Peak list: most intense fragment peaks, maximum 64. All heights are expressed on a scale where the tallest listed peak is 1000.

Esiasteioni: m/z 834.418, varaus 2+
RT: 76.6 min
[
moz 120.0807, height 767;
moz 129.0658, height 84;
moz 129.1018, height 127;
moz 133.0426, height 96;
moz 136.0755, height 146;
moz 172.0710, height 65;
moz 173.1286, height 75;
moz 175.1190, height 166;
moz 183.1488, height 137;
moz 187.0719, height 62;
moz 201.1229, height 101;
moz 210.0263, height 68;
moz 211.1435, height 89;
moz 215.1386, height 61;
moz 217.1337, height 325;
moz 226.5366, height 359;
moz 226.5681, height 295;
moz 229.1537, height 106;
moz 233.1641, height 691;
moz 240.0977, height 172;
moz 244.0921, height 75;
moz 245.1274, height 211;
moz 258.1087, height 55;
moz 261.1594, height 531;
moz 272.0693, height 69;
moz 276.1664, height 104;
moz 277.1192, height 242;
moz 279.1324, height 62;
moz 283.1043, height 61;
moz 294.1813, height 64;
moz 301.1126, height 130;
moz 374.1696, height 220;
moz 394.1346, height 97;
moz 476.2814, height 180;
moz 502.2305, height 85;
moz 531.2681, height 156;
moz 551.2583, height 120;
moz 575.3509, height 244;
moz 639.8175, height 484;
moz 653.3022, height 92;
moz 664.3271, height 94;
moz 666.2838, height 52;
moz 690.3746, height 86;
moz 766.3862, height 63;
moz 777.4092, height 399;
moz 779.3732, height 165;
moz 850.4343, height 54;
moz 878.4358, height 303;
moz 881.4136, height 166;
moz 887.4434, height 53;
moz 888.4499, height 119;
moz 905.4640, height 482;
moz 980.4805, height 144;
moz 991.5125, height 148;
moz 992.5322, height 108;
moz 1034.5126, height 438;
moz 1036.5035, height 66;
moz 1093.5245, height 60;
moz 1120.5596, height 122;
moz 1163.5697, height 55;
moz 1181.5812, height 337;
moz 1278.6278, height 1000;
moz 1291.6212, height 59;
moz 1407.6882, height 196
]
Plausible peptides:
#1 IFEPFEQSDVSITR - 0.99
Monoisotopic mass: 1666.8203 Da; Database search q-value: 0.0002; Protein match: histidine kinase (Ferpe_1664, H9UDX9); Location: 820-833; Taxon: Fervidobacterium pennivorans; Precursor neutral mass: 1666.821 Da
Interpreted peaks: 175.1190: y1; 276.1664: y2; 476.2814: y4; 575.3509: y5; 690.3746: y6; 777.4092: y7; 905.4640: y8; 1034.5126: y9; 1181.5812: y10; 1278.6278: y11; 639.8175: y11^2; 1407.6882: y12; 261.1594: b2; 887.4434: y8-18; 888.4499: y8-17; 1163.5697: y10-18; 233.1641: a2; 173.1286: internal SI-28; 201.1229: internal SI; 215.1386: internal IT; 217.1337: internal PF-28; 240.0977: internal EQ-18; 245.1274: internal PF; 258.1087: internal EQ; 277.1192: internal FE; 374.1696: internal FEP; 502.2305: internal PFEQ; 120.0807: immonium F

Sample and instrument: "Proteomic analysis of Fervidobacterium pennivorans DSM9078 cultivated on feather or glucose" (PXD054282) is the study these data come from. In terms of species, the sample is from Fervidobacterium pennivorans DSM 9078. Sample details: strain: DSM 9078; genome: CP003260. Proteolytic enzyme: trypsin. Mass spectrometer: Orbitrap Exploris 480.